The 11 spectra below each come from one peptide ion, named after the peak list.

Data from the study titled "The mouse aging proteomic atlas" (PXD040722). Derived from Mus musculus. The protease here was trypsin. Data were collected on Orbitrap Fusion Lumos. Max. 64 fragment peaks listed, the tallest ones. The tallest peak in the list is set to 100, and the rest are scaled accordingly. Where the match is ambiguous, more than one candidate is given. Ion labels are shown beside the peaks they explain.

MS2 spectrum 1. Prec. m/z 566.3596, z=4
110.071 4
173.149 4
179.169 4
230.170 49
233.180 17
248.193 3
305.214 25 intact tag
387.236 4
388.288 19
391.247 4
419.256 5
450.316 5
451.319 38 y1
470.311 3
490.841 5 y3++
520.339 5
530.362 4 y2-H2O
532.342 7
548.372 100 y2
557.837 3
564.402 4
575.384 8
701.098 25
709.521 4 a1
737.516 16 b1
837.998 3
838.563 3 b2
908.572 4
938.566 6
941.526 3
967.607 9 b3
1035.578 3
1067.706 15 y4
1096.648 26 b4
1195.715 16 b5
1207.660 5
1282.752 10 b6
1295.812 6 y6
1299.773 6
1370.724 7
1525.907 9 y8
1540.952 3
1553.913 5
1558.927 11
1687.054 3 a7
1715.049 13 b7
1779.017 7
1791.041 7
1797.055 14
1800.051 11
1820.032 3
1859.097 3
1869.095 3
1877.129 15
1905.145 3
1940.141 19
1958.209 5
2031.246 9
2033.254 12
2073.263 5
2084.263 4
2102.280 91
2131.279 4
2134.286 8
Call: (+304.21)-K(+304.21)TEEVSK(+304.21)PK(+304.21)
Certainty: 99%
Modified residues: a TMTpro tag on the N-terminus, a TMTpro tag on K1, a TMTpro tag on K7 and a TMTpro tag on K9
Observed mass: 2261.409 Da

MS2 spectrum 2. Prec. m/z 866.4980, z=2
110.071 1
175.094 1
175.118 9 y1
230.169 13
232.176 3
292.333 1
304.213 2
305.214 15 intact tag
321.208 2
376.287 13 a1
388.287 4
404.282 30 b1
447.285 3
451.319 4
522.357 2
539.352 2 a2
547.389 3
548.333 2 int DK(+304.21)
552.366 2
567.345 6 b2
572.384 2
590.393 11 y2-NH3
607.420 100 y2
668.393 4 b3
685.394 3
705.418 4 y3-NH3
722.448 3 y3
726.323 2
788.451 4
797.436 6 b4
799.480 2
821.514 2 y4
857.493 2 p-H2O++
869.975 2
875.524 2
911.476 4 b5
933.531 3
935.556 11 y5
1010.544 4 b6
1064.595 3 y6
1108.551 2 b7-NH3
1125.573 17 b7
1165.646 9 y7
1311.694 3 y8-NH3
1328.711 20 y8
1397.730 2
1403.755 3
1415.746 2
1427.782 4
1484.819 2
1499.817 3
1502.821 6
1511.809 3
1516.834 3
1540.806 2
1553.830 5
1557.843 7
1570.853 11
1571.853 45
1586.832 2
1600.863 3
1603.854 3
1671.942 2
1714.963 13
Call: (+304.21)-VYTENVDK(+304.21)R
Certainty: 99%
Modified residues: a TMTpro tag on the N-terminus and a TMTpro tag on K8
Observed mass: 1730.981 Da

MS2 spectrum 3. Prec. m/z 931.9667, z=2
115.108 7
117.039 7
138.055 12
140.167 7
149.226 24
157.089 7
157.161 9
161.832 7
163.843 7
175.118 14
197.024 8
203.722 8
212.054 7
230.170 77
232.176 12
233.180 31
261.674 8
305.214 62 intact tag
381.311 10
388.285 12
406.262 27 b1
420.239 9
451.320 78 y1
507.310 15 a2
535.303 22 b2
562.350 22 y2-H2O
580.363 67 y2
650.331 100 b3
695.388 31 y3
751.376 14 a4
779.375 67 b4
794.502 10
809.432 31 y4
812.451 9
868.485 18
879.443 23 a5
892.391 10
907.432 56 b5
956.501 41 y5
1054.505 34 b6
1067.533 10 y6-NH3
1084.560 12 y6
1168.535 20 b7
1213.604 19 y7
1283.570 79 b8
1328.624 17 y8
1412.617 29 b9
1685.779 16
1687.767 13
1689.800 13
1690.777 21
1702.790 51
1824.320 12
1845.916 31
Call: (+304.21)-TEDEQFNDEK(+304.21)
Certainty: 99%
Modified residues: a TMTpro tag on the N-terminus and a TMTpro tag on K10
Observed mass: 1861.919 Da

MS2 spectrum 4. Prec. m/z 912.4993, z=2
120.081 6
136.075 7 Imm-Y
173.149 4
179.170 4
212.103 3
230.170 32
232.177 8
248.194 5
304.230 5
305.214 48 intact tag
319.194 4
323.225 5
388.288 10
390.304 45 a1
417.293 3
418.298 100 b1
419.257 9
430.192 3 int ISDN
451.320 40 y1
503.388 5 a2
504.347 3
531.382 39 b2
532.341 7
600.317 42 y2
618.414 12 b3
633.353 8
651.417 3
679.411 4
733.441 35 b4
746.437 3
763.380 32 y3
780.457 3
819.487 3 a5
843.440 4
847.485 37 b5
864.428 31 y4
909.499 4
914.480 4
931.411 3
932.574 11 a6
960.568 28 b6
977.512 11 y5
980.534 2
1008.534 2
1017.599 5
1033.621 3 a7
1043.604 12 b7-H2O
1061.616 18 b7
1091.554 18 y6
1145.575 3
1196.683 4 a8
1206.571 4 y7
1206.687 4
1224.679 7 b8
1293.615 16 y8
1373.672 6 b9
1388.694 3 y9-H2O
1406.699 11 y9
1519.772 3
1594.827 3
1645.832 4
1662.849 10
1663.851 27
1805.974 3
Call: [+304.2071]-IISDNLTYC[+45.9877]K[+304.2071]
Certainty: 90%
Observed mass: 1822.984 Da

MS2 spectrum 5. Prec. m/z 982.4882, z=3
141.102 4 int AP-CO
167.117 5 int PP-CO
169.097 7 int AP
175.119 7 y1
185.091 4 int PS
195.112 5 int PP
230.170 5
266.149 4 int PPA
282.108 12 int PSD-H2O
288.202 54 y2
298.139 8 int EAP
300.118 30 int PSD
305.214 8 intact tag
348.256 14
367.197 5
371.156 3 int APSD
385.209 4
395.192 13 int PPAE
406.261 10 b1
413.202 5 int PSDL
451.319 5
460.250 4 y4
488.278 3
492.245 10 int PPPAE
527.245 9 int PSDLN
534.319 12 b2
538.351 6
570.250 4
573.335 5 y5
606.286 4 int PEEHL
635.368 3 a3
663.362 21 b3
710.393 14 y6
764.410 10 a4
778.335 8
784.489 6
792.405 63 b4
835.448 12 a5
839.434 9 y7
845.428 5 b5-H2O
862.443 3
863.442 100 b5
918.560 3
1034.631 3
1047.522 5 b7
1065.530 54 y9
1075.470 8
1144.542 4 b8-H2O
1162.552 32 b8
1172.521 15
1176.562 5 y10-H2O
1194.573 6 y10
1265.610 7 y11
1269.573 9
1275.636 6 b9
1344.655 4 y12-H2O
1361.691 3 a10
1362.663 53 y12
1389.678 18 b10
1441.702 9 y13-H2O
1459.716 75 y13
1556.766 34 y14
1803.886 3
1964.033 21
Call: (+304.21)-TQEEAPSDLNPPPAEPEEHLGDLR
Certainty: 99%
Modified residues: a TMTpro tag on the N-terminus
Observed mass: 2944.443 Da

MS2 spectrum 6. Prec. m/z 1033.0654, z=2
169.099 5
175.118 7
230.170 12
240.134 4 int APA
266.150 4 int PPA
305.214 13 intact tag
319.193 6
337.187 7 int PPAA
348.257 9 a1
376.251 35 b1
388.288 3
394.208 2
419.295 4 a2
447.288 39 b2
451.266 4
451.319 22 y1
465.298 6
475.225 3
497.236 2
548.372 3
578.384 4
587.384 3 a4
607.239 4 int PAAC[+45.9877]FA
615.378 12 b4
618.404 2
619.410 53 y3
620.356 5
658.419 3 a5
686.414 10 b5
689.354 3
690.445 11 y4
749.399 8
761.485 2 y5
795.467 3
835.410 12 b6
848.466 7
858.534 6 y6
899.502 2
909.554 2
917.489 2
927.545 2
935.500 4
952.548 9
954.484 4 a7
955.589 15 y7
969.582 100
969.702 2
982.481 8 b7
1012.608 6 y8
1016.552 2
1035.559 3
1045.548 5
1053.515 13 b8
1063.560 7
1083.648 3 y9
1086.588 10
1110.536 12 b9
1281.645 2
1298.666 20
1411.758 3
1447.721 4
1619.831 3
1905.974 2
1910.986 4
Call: [+304.2071]-AAPAAC[+45.9877]FAGPPAAPAK[+304.2071]
Certainty: 90%
Observed mass: 2064.116 Da

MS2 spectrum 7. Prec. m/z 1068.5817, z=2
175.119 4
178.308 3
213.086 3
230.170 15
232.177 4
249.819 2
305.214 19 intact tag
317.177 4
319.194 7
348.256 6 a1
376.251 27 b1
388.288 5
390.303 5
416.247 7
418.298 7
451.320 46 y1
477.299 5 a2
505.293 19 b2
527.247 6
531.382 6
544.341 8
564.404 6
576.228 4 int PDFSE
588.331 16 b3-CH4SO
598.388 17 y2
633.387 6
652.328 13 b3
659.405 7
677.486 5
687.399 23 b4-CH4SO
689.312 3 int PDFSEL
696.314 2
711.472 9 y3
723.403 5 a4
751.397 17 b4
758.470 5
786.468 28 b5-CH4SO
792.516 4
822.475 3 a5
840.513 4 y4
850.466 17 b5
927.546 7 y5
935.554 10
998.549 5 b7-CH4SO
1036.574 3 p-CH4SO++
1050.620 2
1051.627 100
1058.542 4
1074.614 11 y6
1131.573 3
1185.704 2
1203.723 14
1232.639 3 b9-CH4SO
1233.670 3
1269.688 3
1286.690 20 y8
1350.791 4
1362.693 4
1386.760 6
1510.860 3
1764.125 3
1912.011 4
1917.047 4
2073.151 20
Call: (+304.21)-AEM(+15.99)VVPDFSELFK(+304.21)
Certainty: 99%
Modified residues: a TMTpro tag on the N-terminus, oxidation on M3 and a TMTpro tag on K13
Observed mass: 2135.149 Da

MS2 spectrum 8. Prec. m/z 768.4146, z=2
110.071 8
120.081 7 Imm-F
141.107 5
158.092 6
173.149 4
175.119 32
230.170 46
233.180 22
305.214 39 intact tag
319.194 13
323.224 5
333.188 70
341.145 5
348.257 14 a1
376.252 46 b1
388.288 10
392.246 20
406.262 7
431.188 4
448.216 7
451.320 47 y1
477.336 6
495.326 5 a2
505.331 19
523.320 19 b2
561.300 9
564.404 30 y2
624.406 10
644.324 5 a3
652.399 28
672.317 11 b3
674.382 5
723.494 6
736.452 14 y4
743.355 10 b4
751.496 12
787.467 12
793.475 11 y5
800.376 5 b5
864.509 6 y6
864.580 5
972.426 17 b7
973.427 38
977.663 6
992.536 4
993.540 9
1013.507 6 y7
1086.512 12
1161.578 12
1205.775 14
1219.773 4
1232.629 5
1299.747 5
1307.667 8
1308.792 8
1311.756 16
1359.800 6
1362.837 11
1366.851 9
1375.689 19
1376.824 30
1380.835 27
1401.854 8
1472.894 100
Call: [+304.2071]-AFC[+45.9877]AGGDIK[+304.2071]
Certainty: 90%
Observed mass: 1534.815 Da

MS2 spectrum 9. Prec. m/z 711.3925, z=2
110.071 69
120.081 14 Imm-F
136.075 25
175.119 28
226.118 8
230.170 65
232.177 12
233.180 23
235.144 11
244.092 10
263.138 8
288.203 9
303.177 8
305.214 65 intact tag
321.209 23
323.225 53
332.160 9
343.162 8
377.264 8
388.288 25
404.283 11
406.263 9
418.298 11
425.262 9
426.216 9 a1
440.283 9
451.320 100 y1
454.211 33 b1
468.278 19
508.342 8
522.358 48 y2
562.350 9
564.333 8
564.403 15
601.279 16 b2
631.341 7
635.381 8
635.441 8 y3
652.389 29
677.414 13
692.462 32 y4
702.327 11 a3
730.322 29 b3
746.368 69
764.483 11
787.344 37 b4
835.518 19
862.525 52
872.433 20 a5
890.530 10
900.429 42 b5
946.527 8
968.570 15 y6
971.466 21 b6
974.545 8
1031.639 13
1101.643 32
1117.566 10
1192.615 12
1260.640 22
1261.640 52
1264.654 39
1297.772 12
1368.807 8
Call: [+304.2071]-C[+45.9877]FEGIAK[+304.2071]
Certainty: 90%
Observed mass: 1420.770 Da

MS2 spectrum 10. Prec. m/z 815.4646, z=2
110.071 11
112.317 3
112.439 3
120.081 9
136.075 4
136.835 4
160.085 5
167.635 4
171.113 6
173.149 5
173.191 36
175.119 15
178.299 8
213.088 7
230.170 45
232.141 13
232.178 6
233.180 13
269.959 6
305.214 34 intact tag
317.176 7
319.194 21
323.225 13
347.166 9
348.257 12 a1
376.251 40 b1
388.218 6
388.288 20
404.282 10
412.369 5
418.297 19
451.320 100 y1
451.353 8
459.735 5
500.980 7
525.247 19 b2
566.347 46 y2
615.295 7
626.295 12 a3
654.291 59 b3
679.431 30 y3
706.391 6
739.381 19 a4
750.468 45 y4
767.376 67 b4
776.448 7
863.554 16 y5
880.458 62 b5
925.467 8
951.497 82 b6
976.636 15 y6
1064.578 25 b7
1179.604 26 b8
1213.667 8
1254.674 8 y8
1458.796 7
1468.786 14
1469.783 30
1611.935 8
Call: [+304.2071]-AC[+45.9877]ELLAIDK[+304.2071]
Certainty: 90%
Observed mass: 1628.915 Da

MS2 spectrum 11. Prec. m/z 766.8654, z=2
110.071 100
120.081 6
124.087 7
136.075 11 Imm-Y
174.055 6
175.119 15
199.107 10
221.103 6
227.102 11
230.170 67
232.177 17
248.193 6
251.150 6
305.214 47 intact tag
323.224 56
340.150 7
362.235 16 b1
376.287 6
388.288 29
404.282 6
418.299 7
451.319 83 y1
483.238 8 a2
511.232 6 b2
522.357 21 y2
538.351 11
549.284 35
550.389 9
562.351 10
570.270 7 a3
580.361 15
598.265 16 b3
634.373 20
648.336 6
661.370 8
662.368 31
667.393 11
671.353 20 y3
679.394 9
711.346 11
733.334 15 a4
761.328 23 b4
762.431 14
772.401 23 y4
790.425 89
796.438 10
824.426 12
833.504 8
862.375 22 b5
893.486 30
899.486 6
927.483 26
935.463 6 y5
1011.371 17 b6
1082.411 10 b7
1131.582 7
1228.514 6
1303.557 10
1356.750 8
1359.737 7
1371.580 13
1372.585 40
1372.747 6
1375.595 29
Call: [+304.2071]-GC[+45.9877]SYTC[+45.9877]AK[+304.2071]
Certainty: 90%
Observed mass: 1531.716 Da